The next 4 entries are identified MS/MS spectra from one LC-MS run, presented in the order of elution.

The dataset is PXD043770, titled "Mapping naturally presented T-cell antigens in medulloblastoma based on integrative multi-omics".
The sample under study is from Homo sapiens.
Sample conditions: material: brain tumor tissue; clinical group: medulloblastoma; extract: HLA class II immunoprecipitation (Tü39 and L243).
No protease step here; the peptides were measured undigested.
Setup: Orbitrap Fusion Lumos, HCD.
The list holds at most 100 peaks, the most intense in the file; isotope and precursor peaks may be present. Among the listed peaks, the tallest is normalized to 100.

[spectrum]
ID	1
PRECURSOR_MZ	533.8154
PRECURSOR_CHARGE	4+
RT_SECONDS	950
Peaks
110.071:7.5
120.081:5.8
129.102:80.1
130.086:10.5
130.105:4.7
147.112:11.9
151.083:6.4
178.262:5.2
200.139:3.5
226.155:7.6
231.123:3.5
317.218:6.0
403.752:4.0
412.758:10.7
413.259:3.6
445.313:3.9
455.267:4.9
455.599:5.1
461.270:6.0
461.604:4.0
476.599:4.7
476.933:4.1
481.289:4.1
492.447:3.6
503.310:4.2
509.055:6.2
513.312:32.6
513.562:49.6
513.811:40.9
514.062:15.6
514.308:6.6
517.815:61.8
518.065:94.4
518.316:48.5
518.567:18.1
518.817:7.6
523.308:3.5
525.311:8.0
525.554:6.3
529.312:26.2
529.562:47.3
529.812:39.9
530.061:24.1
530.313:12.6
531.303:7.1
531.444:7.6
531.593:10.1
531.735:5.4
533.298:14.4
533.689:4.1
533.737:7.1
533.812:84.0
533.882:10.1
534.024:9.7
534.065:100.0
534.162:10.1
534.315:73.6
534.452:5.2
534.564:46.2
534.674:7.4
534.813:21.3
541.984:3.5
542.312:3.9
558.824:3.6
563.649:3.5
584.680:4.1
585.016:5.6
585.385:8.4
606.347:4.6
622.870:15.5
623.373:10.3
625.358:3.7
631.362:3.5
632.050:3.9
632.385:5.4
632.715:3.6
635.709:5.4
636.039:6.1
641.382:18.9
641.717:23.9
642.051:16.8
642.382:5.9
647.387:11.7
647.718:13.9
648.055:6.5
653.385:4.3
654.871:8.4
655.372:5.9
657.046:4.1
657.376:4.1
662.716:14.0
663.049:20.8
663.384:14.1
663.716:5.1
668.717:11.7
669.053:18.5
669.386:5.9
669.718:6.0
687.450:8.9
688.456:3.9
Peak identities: 147.112 y1; 317.218 y3; 445.313 y4; 687.450 y6; 412.758 y7²⁺; 531.303 b4; 654.871 b10²⁺; 662.716 b16³⁺; 129.102 y1-H2O; 130.086 y1-NH3; 503.310 a4; 517.815 precursor-CH4SO⁴⁺; 529.312 precursor-H2O⁴⁺; 529.562 precursor-NH3⁴⁺; 533.812 precursor⁴⁺; 110.071 imm(H); 120.081 imm(F); 130.105 y1-H2O+i; 413.259 y7²⁺+i; 518.065 precursor-CH4SO⁴⁺+i; 518.316 precursor-CH4SO⁴⁺+2i; 518.567 precursor-CH4SO⁴⁺+3i; 529.812 precursor-NH3⁴⁺+i; 530.061 precursor-NH3⁴⁺+2i; 530.313 precursor-NH3⁴⁺+3i; 534.065 precursor⁴⁺+i; 534.315 precursor⁴⁺+2i; 534.564 precursor⁴⁺+3i; 655.372 b10²⁺+i; 663.049 b16³⁺+i; 663.384 b16³⁺+2i; 663.716 b16³⁺+3i; 688.456 y6+i
Call: FLRNM[+15.9949]RFAKKHNKKGLK, firm, 99%
Error: +0.6 ppm; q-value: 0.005; Observed mass: 2131.232 Da

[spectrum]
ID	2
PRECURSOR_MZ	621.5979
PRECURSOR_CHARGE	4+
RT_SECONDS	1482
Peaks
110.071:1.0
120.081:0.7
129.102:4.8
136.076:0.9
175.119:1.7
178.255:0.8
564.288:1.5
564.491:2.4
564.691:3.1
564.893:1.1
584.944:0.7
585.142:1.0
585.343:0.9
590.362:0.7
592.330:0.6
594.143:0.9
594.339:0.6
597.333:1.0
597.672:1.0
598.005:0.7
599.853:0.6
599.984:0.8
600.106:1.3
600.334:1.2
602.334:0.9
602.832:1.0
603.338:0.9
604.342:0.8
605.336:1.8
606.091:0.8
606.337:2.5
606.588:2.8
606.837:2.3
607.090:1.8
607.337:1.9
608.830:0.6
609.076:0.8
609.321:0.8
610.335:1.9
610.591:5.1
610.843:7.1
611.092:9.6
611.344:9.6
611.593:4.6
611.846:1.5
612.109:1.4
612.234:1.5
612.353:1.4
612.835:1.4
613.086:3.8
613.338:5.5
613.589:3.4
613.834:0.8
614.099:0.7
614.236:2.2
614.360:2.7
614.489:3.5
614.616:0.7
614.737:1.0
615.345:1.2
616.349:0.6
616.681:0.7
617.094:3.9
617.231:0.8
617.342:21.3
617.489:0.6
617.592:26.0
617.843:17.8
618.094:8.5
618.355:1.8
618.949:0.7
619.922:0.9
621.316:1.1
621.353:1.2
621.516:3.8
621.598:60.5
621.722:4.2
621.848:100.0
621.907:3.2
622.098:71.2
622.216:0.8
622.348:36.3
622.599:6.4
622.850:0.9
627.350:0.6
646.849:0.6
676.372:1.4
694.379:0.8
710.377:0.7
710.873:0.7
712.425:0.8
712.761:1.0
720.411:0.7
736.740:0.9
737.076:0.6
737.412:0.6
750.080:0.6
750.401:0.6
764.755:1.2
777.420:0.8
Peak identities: 175.119 y1; 605.336 y5; 676.372 y6; 777.420 y7; 736.740 b18³⁺; 617.094 precursor-H2O⁴⁺; 617.342 precursor-NH3⁴⁺; 621.598 precursor⁴⁺; 136.076 imm(Y); 617.592 precursor-NH3⁴⁺+i; 617.843 precursor-NH3⁴⁺+2i; 618.094 precursor-NH3⁴⁺+3i; 621.848 precursor⁴⁺+i; 622.098 precursor⁴⁺+2i; 622.348 precursor⁴⁺+3i; 737.076 b18³⁺+i; 737.412 b18³⁺+2i
Call: VQRLTYRRRLSYNTASNKTR, firm, 99%
Error: -0.2 ppm; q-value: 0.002; Observed mass: 2482.362 Da

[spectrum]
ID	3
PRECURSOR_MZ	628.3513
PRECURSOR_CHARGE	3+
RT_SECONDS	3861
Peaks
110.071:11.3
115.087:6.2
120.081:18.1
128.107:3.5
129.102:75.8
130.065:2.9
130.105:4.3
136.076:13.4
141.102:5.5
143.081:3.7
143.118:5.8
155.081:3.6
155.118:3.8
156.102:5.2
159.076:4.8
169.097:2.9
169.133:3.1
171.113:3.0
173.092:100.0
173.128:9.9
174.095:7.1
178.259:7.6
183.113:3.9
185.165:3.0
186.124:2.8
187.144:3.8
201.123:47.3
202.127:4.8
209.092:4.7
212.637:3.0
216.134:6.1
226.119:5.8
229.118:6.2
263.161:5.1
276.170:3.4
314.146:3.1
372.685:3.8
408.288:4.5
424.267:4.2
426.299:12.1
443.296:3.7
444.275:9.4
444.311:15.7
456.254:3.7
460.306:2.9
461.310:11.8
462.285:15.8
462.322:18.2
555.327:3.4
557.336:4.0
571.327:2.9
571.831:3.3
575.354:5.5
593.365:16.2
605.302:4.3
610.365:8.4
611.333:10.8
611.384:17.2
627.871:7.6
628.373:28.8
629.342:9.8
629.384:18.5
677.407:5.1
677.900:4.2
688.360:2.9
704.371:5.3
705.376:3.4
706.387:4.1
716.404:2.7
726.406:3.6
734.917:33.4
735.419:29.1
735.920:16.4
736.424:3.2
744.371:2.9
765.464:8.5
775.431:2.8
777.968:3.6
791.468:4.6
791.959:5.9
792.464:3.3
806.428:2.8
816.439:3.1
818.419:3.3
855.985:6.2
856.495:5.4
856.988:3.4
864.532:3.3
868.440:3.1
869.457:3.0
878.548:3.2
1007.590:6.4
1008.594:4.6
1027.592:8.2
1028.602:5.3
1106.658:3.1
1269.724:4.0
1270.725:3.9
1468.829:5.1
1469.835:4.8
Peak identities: 173.092 y2; 143.081 b2; 314.146 b4; 605.302 b6; 704.371 b7; 571.327 b11²⁺; 677.407 b13²⁺; 1468.829 b14; 734.917 b14²⁺; 855.985 b16²⁺; 155.081 y2-H2O; 726.406 b14-NH3²⁺; 115.087 a2; 424.267 VPRA internal; 136.076 imm(Y); 174.095 y2+i; 571.831 b11²⁺+i; 705.376 b7+i; 735.419 b14²⁺+i; 735.920 b14²⁺+2i; 736.424 b14²⁺+3i; 856.495 b16²⁺+i; 1469.835 b14+i
Call: AAGNKYVPRAILVDLEPG, firm, 99%
Error: +0.4 ppm; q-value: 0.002; Observed mass: 1882.032 Da

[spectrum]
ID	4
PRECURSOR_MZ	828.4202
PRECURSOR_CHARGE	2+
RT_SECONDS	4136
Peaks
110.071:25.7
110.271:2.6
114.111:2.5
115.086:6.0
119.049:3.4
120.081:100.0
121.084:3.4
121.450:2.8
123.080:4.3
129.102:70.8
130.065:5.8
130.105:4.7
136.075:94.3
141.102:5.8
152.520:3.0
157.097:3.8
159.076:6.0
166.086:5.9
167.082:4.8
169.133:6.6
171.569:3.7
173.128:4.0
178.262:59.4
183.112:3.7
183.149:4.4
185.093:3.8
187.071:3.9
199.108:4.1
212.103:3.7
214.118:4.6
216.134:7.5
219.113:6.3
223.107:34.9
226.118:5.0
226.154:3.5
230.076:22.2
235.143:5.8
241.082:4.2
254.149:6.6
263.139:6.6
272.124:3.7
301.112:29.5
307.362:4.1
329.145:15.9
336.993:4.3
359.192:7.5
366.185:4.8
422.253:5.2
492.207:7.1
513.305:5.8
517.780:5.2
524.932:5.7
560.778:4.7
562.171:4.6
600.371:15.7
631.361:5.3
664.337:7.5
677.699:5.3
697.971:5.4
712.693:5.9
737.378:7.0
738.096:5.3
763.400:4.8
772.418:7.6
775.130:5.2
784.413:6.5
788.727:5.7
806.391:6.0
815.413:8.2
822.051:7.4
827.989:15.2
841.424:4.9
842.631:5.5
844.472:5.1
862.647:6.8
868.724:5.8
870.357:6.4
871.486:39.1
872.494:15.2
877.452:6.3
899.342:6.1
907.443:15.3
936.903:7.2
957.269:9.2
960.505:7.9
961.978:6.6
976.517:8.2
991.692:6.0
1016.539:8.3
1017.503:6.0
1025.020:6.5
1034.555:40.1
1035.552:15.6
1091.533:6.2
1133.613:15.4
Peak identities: 223.107 y2; 159.076 b2; 359.192 b4; 600.371 b6; 772.418 b8; 871.486 b9; 1034.555 b10; 517.780 b10²⁺; 1133.613 b11; 254.149 b3-H2O; 1016.539 b10-H2O; 272.124 GDV internal; 301.112 NDA internal; 329.145 VND internal; 492.207 YVND internal; 120.081 imm(F); 136.075 imm(Y); 121.084 imm(F)+i; 872.494 b9+i; 1035.552 b10+i
Call: ASLSKLGDVYVNDAFG, firm, 99%
Error: +3.4 ppm; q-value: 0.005; Observed mass: 1654.826 Da